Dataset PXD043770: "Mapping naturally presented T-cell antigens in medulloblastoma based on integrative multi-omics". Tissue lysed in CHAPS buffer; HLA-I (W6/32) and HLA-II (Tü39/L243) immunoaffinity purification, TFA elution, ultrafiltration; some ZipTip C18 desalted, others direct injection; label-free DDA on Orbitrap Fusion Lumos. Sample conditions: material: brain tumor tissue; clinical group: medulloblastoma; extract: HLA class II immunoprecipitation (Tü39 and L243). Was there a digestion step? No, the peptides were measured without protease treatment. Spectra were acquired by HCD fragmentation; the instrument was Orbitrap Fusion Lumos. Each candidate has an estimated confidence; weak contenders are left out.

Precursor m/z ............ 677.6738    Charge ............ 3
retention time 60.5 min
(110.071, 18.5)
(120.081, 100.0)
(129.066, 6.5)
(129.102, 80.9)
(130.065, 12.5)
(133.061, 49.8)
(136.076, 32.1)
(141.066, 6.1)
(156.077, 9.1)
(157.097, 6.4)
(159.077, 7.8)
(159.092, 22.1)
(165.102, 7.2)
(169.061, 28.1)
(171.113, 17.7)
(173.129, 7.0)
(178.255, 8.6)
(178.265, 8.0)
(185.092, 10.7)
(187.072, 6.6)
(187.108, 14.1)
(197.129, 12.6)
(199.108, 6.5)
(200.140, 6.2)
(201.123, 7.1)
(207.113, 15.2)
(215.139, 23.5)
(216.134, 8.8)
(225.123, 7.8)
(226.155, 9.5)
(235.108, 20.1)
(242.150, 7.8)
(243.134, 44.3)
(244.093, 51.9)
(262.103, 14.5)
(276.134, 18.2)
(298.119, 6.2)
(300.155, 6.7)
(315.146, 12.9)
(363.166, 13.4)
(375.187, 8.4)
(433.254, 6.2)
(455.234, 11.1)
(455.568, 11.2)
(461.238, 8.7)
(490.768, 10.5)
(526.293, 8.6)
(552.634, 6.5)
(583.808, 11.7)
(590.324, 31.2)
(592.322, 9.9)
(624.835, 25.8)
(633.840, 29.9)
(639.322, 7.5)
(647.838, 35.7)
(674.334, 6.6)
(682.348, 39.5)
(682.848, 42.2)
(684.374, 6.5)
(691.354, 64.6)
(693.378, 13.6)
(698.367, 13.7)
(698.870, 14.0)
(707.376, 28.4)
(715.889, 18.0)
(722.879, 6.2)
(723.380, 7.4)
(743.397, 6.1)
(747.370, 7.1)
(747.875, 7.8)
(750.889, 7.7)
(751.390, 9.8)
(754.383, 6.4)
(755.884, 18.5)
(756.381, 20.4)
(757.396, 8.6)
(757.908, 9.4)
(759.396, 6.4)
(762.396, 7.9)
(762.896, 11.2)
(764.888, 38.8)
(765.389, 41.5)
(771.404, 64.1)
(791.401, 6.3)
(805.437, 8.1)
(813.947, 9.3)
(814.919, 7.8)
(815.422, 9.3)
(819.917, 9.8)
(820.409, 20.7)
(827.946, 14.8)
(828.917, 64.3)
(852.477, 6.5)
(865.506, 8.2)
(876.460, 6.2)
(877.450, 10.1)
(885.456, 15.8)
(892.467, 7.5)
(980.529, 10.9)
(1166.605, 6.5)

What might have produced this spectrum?
1. DPKGNRIAQWQSFQLEGG (confidence 0.99)

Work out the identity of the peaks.
* 133.061 = y2
* 262.103 = y3
* 375.187 = y4
* 852.477 = b8
* 980.529 = b9
* 490.768 = b9++
* 1166.605 = b10
* 583.808 = b10++
* 647.838 = b11++
* 691.354 = b12++
* 764.888 = b13++
* 828.917 = b14++
* 885.456 = b15++
* 244.093 = y3-H2O
* 639.322 = b11-NH3++
* 682.348 = b12-H2O++
* 755.884 = b13-H2O++
* 756.381 = b13-NH3++
* 819.917 = b14-H2O++
* 820.409 = b14-NH3++
* 876.460 = b15-H2O++
* 185.092 = a2
* 159.077 = internal EG-CO
* 169.061 = internal EG-H2O
* 187.072 = internal EG
* 207.113 = internal SF-CO
* 215.139 = internal LE-CO
* 225.123 = internal LE-H2O
* 226.155 = internal PK
* 235.108 = internal SF
* 242.150 = internal QL
* 243.134 = internal LE
* 276.134 = internal FQ
* 300.155 = internal LEG
* 315.146 = internal QW
* 363.166 = internal QSF
* 120.081 = imm F
* 159.092 = imm W
* 682.848 = b12-H2O++ M+1
* 765.389 = b13++ M+1